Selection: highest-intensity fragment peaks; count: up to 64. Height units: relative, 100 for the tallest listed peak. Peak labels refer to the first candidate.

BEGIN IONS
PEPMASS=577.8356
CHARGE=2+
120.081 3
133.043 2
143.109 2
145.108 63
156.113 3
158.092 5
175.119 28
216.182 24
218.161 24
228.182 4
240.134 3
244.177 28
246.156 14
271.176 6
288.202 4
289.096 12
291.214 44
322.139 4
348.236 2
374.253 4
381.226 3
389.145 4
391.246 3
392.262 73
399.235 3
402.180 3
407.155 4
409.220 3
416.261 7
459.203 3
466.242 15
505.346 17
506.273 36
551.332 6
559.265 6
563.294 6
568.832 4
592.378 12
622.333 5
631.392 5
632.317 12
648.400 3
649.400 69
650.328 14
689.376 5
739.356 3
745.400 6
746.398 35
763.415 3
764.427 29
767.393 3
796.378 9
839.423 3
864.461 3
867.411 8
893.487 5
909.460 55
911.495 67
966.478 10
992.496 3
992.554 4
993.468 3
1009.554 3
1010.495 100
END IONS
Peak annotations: 291.214 (y1), 392.262 (y2), 505.346 (y3), 592.378 (y4), 649.400 (y5), 764.427 (y6), 911.495 (y7), 244.177 (b1), 391.246 (b2), 506.273 (b3), 563.294 (b4), 650.328 (b5), 763.415 (b6), 864.461 (b7), 374.253 (y2-H2O), 631.392 (y5-H2O), 893.487 (y7-H2O), 632.317 (b5-H2O), 745.400 (b6-H2O), 216.182 (a1), 622.333 (a5), 568.832 (precursor-H2O++), 407.155 (internal-FDGS), 120.081 (imm. F), 145.108 (cleaved tag)
Peptide matches: {"(+144.10)-VFDGSITK(+144.10)": "very high"}
Mods: an iTRAQ 4-plex tag on the N-terminus and an iTRAQ 4-plex tag on K8 | Elemental formula: C47[13C]6H87N11[15N]2O15 | Theoretical neutral mass: 1153.6587 Da | Mass error: -1.7 ppm | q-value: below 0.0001 | Protein: Angiotensin-converting enzyme (Ace, P09470) | Position in protein: 1081-1088 | Protein's organism: Mus musculus

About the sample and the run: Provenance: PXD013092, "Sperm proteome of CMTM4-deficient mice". Source species: Mus musculus. Recorded for this sample: material: sperm; itraq mix: Cmtm4 knockout and wild type. The digesting enzyme was trypsin. For these measurements the instrument was Q Exactive.